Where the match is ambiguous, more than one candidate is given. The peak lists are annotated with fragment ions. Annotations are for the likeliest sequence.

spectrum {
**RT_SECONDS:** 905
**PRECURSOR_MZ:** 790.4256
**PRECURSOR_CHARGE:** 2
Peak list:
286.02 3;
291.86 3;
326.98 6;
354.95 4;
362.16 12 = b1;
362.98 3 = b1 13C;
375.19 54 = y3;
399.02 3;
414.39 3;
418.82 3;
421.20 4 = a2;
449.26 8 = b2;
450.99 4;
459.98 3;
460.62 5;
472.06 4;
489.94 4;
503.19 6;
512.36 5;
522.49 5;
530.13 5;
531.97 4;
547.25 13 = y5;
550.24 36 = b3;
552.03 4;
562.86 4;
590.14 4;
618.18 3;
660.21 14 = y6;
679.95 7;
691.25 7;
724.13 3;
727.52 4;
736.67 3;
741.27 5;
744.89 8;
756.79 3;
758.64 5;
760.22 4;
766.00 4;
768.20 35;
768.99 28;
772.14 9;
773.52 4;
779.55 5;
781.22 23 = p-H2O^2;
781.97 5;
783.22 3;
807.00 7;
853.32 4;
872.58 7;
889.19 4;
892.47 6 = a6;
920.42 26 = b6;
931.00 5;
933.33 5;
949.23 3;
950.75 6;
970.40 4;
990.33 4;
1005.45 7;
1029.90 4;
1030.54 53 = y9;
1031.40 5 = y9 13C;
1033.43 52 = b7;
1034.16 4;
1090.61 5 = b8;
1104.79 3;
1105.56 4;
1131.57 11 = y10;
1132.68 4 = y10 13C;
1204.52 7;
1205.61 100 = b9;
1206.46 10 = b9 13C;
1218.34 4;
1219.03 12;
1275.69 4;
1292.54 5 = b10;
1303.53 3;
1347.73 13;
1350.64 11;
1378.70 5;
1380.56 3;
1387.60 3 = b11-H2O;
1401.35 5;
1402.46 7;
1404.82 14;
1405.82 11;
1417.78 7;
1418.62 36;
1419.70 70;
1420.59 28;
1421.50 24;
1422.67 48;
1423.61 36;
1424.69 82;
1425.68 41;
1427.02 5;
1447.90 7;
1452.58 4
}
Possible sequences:
1. (itraq8)-GSTPC(cam)LIGDSIR (secure)
PTMs: an iTRAQ 8-plex tag on the N-terminus and carbamidomethylation on C5
Formula: C59[13C]7H114N19[15N]O22S
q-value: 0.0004
Protein: Uncharacterized protein YLR257W (YLR257W, Q06146)
Position in protein: 6-17
Neutral mass: 1578.837 Da
Order not shown by the fragments: P4-L6, I11-R12

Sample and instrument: Organism: Saccharomyces cerevisiae. Protein cleavage by trypsin. Peptides were fragmented with CID. Fragment m/z values are accurate only to about 0.5.